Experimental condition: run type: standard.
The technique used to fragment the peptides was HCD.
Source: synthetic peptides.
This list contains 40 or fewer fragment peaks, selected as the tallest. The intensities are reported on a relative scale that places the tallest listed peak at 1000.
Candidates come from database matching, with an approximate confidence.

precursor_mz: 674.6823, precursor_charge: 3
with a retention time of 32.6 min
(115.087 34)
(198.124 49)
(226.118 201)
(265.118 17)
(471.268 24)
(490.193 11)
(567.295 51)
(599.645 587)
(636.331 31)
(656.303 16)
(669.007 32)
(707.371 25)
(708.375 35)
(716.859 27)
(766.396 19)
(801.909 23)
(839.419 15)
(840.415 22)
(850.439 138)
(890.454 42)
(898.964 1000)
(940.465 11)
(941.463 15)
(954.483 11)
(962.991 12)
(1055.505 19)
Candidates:
* PQPPAVFLQRC(+57.02)QEPAQR 90%
Formula: C88H140N28O25S; Matched intensity: 90%; Measured neutral mass: 2021.025 Da
Peak assignments: y4 = 471.268 | y11^2 = 716.859 | y12^2 = 766.396 | y13^2 = 801.909 | y14^2 = 850.439 | y14^3 = 567.295 | y15^2 = 898.964 | y15^3 = 599.645 | y16^2 = 962.991 | b2 = 226.118 | y15-17^2 = 890.454 | y16-17^2 = 954.483 | a2 = 198.124 | precursor-17^3 = 669.007